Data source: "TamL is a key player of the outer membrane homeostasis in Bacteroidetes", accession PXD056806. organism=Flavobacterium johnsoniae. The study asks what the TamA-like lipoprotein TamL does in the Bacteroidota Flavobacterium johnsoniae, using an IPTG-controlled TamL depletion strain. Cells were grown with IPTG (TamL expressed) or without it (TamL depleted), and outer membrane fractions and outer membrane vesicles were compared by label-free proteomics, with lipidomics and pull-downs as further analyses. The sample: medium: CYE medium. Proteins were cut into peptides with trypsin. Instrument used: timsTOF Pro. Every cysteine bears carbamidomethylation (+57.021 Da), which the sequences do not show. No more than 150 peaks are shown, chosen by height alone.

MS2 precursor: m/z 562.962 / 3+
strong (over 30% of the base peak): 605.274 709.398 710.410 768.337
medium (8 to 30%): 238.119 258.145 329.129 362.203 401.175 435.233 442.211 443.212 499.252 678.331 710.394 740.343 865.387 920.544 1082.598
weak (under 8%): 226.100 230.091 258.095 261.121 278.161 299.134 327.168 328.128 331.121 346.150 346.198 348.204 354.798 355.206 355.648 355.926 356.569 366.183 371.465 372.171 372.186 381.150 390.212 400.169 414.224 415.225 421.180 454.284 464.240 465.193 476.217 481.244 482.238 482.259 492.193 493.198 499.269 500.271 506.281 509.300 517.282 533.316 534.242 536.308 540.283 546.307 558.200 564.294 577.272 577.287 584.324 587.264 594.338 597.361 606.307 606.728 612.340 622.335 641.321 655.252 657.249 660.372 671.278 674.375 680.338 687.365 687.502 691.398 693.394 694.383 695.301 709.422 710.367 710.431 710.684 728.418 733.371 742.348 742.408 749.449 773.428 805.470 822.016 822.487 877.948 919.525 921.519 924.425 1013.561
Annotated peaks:
mz,ion
362.203,y3 +SQK
499.269,y4 +H
612.340,y5 +L
709.398,y6 +P
355.206,y6^2+
822.487,y7 +I
919.525,y8 +P
1082.598,y9 +Y
258.095,b2 +PC
329.129,b3 +A
442.211,b4 +I
605.274,b5 +Y
768.337,b6 +Y
865.387,b7 +P
258.145,y2-NH3
481.244,y4-H2O
482.238,y4-NH3
594.338,y5-H2O
691.398,y6-H2O
346.198,y6-H2O^2+
805.470,y7-NH3
587.264,b5-H2O
230.091,a2
740.343,a6
261.121,int(YP)
348.204,int(PLH)
435.233,int(PLHS)
Proposed sequence: PCAIYYPIPLHSQK
Certainty: 99%
Modifications: only the fixed ones | Chemical formula: C79H119N19O20S | Explained intensity: 54% | Bond coverage: 10 of 13 | Order not shown by the fragments: P1-C2, S12-K14